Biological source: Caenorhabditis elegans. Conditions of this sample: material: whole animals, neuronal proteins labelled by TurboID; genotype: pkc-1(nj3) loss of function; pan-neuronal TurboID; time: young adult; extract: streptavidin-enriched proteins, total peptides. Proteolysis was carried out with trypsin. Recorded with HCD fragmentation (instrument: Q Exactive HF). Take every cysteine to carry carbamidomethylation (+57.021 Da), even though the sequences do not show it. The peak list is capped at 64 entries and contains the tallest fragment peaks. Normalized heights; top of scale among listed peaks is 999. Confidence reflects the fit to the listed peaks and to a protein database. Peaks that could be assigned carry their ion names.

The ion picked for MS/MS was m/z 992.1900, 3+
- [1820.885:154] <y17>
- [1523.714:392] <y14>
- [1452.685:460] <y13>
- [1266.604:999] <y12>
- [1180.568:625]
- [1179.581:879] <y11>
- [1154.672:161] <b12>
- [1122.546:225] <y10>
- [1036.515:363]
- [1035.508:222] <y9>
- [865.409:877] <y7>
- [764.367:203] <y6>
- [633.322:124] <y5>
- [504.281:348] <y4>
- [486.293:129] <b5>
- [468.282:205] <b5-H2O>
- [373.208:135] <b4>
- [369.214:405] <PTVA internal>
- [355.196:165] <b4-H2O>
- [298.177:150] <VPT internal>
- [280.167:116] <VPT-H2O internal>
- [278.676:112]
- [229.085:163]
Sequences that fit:
1. IASTIIAQTVGVPTVAWSGSGITMESIER 90%
Modified residues: none | Formula: C130H216N34O43S | Calculated mass: 2973.5481 Da | Precursor error: +0.0 ppm | Intensity explained: 83% | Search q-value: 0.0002 | Species: Caenorhabditis elegans | Precursor neutral mass: 2973.548 Da